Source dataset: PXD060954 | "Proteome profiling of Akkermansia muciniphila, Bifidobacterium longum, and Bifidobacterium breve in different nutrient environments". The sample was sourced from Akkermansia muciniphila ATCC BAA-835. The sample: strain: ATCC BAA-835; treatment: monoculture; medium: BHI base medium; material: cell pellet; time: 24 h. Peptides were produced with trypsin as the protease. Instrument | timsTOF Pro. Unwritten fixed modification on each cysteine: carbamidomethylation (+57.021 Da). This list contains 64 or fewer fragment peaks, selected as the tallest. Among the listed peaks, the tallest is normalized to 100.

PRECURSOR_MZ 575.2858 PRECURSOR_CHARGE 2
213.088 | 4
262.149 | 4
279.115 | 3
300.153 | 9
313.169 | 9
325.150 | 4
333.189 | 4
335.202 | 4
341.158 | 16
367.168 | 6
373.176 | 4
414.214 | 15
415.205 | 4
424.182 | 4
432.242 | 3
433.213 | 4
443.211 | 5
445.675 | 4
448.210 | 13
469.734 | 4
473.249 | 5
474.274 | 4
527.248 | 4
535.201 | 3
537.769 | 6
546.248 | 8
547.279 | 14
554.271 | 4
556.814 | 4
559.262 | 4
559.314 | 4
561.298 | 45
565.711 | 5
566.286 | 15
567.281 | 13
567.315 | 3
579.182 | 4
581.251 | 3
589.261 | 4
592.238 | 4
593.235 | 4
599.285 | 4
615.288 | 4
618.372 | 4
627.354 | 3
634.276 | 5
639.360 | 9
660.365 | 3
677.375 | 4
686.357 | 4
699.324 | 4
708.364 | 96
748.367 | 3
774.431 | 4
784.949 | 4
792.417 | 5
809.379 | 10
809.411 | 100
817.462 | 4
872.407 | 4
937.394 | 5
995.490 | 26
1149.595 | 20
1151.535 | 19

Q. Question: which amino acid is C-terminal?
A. R (arginine).

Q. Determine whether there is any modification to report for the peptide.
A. No, none to report.

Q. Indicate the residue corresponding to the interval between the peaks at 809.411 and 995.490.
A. The residue mass of tryptophan (W) is 186.079, which matches the gap of 186.079.

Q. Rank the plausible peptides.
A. GPWTFIDASR
Est. probability: 99%

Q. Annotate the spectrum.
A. 809.411 [y7]; 708.364 [y6]; 561.298 [y5]; 995.490 [y8]; 341.158 [b3]; 566.286 [parent-H2O(2+)]; 448.210 [y4]; 300.153 [int IDA]; 313.169 [a3]; 537.769 [y9-H2O(2+)]; 262.149 [y2]; 333.189 [y3]